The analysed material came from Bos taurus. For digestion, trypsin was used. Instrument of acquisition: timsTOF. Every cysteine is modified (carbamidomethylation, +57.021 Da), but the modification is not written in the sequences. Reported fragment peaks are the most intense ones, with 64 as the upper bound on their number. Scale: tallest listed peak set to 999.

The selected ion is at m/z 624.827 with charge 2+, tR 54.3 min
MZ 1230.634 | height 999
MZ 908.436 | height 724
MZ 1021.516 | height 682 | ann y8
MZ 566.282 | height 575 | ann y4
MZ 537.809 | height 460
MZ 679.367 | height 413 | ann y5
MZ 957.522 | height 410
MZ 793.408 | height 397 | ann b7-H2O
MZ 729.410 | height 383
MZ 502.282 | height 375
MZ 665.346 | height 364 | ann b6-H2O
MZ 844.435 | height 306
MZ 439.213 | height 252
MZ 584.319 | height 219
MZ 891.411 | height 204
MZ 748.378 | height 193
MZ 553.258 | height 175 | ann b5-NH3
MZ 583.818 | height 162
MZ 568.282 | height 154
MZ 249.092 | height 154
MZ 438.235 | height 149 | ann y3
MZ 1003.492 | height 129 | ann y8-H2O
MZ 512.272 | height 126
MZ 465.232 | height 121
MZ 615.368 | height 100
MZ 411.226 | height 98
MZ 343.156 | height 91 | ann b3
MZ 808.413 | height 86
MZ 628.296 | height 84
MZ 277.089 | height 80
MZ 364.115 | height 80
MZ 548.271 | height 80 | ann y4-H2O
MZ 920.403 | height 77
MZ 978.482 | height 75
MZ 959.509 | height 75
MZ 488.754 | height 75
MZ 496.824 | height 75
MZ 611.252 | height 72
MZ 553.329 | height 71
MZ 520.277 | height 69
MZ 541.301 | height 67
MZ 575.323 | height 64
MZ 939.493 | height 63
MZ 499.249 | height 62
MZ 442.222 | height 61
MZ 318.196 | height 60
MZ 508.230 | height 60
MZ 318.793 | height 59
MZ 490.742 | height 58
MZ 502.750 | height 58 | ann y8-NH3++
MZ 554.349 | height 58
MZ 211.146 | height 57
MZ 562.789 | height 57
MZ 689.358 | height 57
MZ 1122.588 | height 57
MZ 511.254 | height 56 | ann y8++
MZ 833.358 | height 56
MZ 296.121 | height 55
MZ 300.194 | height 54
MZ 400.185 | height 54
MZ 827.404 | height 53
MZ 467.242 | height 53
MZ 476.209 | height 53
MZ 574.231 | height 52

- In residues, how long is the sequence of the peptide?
  Residues: 10.

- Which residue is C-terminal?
  Lysine (K).

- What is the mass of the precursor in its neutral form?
  1247.639 Da, where the mass equals 2 times (m/z − 1.00728).

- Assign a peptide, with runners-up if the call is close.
  NLDNLIQQYK
Conf.: highly likely, 95%
Alternatives: none close

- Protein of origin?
  DOP1 leucine zipper like protein A (DOP1A, A0A3Q1LX29), residues 1680 to 1689.

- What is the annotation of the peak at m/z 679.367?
  The peak at m/z 679.367 belongs to y5, i.e. the last 5 residues (IQQYK), charge 1+.